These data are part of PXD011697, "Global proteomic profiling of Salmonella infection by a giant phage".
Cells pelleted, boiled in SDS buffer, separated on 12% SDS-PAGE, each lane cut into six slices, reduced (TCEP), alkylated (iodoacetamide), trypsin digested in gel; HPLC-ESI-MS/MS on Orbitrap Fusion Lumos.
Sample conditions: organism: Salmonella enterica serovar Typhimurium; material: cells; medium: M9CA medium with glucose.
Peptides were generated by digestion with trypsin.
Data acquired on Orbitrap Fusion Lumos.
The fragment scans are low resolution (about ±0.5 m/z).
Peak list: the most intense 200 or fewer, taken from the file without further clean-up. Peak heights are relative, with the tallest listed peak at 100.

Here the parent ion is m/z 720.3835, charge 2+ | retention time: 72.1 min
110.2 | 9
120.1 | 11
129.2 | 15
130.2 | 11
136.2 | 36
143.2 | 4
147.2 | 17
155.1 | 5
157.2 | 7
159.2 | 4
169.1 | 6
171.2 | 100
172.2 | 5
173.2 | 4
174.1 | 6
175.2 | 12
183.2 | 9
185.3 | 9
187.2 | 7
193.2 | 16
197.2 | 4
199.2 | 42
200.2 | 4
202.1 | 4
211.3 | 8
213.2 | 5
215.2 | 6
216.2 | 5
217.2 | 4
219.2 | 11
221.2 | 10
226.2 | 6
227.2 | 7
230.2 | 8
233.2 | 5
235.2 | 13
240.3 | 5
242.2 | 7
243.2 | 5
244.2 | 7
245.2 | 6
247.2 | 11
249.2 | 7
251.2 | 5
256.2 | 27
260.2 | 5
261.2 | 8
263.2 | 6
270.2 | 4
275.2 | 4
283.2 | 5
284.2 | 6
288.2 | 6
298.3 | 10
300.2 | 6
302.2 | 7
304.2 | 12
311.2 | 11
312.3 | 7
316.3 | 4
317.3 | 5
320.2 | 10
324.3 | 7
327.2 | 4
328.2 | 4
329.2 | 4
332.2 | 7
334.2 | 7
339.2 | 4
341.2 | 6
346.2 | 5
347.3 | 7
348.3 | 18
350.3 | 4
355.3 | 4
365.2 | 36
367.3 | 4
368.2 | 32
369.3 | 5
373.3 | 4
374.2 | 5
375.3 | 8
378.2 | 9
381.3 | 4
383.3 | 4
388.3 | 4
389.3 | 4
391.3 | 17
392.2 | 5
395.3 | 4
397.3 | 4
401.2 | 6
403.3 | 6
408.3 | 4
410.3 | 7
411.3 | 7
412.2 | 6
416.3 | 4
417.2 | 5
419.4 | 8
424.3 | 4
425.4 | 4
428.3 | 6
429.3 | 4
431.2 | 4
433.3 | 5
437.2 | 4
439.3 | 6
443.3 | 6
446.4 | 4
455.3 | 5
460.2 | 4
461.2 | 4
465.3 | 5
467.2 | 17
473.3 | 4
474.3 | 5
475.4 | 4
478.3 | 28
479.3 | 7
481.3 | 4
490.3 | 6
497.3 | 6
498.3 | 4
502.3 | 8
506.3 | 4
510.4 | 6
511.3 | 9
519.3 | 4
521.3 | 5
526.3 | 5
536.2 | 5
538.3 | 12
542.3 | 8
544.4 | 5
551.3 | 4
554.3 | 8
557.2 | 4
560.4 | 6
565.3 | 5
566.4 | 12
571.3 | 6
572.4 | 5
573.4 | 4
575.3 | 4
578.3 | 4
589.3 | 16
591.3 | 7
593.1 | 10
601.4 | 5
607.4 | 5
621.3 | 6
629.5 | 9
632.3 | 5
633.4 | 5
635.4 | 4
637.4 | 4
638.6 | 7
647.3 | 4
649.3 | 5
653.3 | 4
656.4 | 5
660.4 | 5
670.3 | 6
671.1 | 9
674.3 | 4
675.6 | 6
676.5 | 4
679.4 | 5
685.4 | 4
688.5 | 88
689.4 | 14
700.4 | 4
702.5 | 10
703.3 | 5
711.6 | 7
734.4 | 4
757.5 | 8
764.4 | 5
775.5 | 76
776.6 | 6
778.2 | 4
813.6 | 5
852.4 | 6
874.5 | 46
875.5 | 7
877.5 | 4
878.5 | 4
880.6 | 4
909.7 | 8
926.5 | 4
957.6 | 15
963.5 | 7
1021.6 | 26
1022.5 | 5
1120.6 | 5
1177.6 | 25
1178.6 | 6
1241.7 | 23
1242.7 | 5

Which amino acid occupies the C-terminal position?
Lysine (K)

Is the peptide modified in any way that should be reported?
Yes, as follows: oxidation on M5 and dioxidation on W11.

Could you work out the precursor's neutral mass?
1438.752 Da, calculated as (m/z − 1.00728) × 2.

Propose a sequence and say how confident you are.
{"VVGYM[Oxidation]VSPLLW[Dioxidation]K": "strong, 90%"}

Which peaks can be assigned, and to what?
y(1)-H2O at 129.2, Y immonium at 136.2, y(1) at 147.2, a(2) at 171.2, b(2) at 199.2, b(3) at 256.2, y(2)-NH3 at 348.3, y(2) at 365.2, a(4) at 391.3, b(4) at 419.4, y(3) at 478.3, y(3) M+1 at 479.3, y(8)++ at 511.3, a(5) at 538.3, b(5) at 566.4, y(4) at 591.3, y(9)++ at 593.1, y(11)++ at 671.1, y(5) at 688.5, y(5) M+1 at 689.4, b(7)-H2O at 734.4, y(6)-H2O at 757.5, y(6) at 775.5, y(6) M+1 at 776.6, y(7) at 874.5, y(7) M+1 at 875.5, y(8) at 1021.6, y(8) M+1 at 1022.5, y(10) at 1241.7, y(10) M+1 at 1242.7